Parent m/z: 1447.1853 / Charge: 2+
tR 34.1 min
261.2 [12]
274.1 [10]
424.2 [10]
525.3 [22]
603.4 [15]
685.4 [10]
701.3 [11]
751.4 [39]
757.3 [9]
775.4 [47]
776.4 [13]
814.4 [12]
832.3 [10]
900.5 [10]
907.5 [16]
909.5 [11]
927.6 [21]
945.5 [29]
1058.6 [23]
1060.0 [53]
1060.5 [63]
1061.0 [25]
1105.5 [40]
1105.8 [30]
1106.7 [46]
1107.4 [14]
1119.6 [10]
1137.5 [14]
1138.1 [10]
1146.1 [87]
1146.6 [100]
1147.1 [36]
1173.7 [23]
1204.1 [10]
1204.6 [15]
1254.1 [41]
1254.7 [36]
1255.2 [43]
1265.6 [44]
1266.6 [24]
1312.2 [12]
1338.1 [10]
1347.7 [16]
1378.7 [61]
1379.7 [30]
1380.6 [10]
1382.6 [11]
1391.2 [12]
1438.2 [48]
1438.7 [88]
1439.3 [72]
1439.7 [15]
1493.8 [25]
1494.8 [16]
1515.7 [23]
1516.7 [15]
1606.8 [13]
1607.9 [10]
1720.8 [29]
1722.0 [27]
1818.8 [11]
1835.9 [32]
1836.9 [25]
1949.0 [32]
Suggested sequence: LSADTDGDGIIDNLDLC(+57.02)PTRPETYNK
Match confidence: almost certain, 99%
Modified residues: carbamidomethylation on C17; Calculated monoisotopic mass: 2892.3447 Da; Error: +3.9 ppm; Matched intensity: 59%; Bonds covered: 17 of 25; Source protein: Thrombospondin type 3 repeat (Nmar_1527, A9A4W9); Order not shown by the fragments: L1-D4, T5-D6, G7-D8, P18-T19, P21-E22, N25-K26
Interpreted peaks: 261.2 = y2 | 424.2 = y3 | 525.3 = y4 | 603.4 = b6 | 751.4 = y6 | 757.3 = b8-H2O | 775.4 = b8 | 776.4 = b8 isotope | 814.4 = b9-H2O | 832.3 = b9 | 907.5 = y7 | 909.5 = y15-H2O^2+ | 927.6 = b10-H2O | 945.5 = b10 | 1058.6 = b11 | 1060.5 = y18^2+ | 1105.5 = y9 | 1146.1 = y20^2+ | 1173.7 = b12 | 1254.1 = y22^2+ | 1265.6 = y10 | 1266.6 = y10 isotope | 1338.1 = y24-H2O^2+ | 1378.7 = y11 | 1379.7 = y11 isotope | 1438.2 = prec-H2O^2+ | 1493.8 = y12 | 1494.8 = y12 isotope | 1515.7 = b15 | 1516.7 = b15 isotope | 1606.8 = y13 | 1607.9 = y13 isotope | 1720.8 = y14 | 1722.0 = y14 isotope | 1818.8 = y15-NH3 | 1835.9 = y15 | 1836.9 = y15 isotope | 1949.0 = y16

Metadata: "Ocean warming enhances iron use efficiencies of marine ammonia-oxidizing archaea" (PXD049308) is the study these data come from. organism=Nitrosopumilus maritimus SCM1. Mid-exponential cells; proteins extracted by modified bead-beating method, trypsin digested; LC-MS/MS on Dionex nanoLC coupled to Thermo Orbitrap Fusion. Experimental condition: strain: SCM1; material: whole cells; medium: trace metal clean medium with 1 mM ammonia. The digest was prepared with trypsin. Which instrument? Orbitrap Fusion. Low-resolution MS/MS; allow 0.5 m/z on fragment masses.